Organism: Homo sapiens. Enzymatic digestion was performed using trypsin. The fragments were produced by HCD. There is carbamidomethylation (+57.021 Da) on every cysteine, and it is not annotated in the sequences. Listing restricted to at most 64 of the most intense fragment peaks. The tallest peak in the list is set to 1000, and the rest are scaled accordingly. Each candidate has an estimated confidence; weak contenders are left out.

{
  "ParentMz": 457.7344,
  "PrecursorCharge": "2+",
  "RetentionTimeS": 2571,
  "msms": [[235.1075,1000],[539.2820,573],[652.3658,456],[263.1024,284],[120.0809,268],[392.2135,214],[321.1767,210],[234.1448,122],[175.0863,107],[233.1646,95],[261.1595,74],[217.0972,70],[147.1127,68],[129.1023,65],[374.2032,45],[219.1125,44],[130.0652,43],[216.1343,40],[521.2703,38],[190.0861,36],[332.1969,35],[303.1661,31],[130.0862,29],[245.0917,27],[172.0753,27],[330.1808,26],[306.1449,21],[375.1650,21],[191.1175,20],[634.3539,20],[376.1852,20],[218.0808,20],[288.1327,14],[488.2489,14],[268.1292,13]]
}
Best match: N[Deamidated]FIFASSK [99%]
Explained intensity: 91%
Bond coverage: 6 of 7
Order not shown by the fragments: N1-F2
Fragment assignments: a2 at 235.1075; y5 at 539.2820; y6 at 652.3658; b2 at 263.1024; immonium F at 120.0809; y4 at 392.2135; y3 at 321.1767; y2 at 234.1448; int. FI-28 at 233.1646; int. FI at 261.1595; y1 at 147.1127; y1-18 at 129.1023; y4-18 at 374.2032; int. FA at 219.1125; y2-18 at 216.1343; y5-18 at 521.2703; int. IFA at 332.1969; y3-18 at 303.1661; y1-17 at 130.0862; b2-18 at 245.0917; int. FAS at 306.1449; int. FA-28 at 191.1175; y6-18 at 634.3539; b3 at 376.1852; int. FAS-18 at 288.1327